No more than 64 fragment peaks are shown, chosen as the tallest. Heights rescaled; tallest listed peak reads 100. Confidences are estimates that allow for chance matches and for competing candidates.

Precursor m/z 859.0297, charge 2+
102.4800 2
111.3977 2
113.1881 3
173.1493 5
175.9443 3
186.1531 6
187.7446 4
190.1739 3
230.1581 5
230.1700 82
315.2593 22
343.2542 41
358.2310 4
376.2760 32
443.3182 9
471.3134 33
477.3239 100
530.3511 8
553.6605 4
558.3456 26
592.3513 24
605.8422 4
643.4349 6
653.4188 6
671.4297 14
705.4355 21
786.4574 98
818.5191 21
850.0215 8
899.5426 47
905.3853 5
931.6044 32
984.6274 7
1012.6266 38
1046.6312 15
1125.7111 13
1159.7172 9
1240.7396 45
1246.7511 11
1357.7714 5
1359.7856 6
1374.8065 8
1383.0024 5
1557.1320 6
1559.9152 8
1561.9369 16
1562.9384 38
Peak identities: 376.28: y1 +K[TMT6plex]; 477.32: y2 +T; 592.35: y3 +D; 705.44: y4 +L; 818.52: y5 +L; 931.60: y6 +L; 1046.63: y7 +D; 1159.72: y8 +L; 1246.75: y9 +S; 1374.81: y10 +Q; 343.25: b1 +[TMT6plex]-L; 471.31: b2 +Q; 558.35: b3 +S; 671.43: b4 +L; 786.46: b5 +D; 899.54: b6 +L; 1012.63: b7 +L; 1125.71: b8 +L; 1240.74: b9 +D; 1357.77: y10-NH3; 653.42: b4-H2O; 315.26: a1; 443.32: a2; 530.35: a3; 643.43: a4; 984.63: a7; 850.02: p-H2O++; 230.17: whole tag
Assignment: [TMT6plex]-LQSLDLLLDTK[TMT6plex]
ID confidence: 0.99
Modified residues: a TMT 6/10/11-plex tag on the N-terminus and a TMT 6/10/11-plex tag on K11 | Formula: C72[13C]8H139N15[15N]2O23 | Calculated monoisotopic mass: 1716.0439 Da | Precursor error: +0.6 ppm | Share of listed intensity explained: 86% | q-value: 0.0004 | Neutral mass: 1716.045 Da | Stretches of unproven order: none

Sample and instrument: Origin (species): Canis lupus familiaris. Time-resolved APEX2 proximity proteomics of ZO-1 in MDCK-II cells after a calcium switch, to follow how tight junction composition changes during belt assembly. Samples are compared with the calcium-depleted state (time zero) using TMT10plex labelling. APEX2 biotin-phenol labelling, SP3 digestion with trypsin, TMT10plex labelling, high-pH fractionation into 6 fractions, nanoLC on Orbitrap Fusion Lumos, data-dependent acquisition. Sample conditions: strain: MDCK-II. Digest: trypsin. Instrument for these spectra: Orbitrap Fusion Lumos.